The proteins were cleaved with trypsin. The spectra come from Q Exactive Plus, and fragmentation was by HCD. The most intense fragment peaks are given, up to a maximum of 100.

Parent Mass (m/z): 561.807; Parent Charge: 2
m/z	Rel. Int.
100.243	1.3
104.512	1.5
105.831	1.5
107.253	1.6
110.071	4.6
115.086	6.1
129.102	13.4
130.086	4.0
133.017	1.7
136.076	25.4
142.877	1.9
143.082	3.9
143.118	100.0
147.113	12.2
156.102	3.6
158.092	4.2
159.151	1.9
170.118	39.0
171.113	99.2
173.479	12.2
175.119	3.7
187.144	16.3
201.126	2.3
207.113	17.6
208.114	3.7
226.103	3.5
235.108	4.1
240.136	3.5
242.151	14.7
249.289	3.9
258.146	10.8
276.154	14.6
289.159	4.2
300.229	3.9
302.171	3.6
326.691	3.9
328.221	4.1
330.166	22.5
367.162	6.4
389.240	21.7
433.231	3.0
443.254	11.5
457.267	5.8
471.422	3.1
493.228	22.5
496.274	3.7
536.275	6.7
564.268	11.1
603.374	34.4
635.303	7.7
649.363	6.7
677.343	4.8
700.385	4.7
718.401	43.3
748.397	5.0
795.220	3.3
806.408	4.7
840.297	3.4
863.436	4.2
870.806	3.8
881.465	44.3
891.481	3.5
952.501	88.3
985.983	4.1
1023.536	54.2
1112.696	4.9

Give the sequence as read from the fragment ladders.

At charge 2+, a precursor m/z of 561.807 gives a neutral mass of 1121.599 Da.

y series, read from the C-terminus, starting from water plus a proton (19.018):
y1 147.113: +128.095 = K
y2 276.154: +129.041 = E
y3 389.240: +113.086 = L/I
y ion 603.374: +214.134 = possibly L/I + T (order not shown)
y ion 718.401: +115.027 = D
y ion 881.465: +163.064 = Y
y ion 952.501: +71.036 = A
y ion 1023.536: +71.035 = A
Remaining mass between the last y ion and MH+: 99.07 = V

b series (read from the N-terminus; start 1.007, a proton):
b2 171.113: +170.106 = possibly A + V, or G + L/I (order not shown)
b3 242.151: +71.038 = A

Combined: VAAYD(214.134 Da)LEK. These steps give only the mass of each gap. L is written for L/I.

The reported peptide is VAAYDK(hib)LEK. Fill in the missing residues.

The gap of 214.134 is K(hib), calculated 214.132.
Calculated mass 1121.597 Da; observed 1121.599 Da.

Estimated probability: 0.90
Fragment ions:
115.086 → int. AA-CO
129.102 → y1-H2O+
130.086 → y1-NH3+
136.076 → Y immonium
143.082 → int. AA
143.118 → a2+
147.113 → y1+
171.113 → b2+
207.113 → int. AY-CO
235.108 → int. AY
242.151 → b3+
258.146 → y2-H2O+
276.154 → y2+
300.229 → int. K(hib)L-CO
302.171 → int. DK(hib)-CO
328.221 → int. K(hib)L
330.166 → int. DK(hib)
389.240 → y3+
443.254 → int. DK(hib)L
457.267 → int. K(hib)LE
493.228 → int. YDK(hib)
564.268 → int. AYDK(hib)
603.374 → y4+
700.385 → y5-H2O+
718.401 → y5+
881.465 → y6+
952.501 → y7+
1023.536 → y8+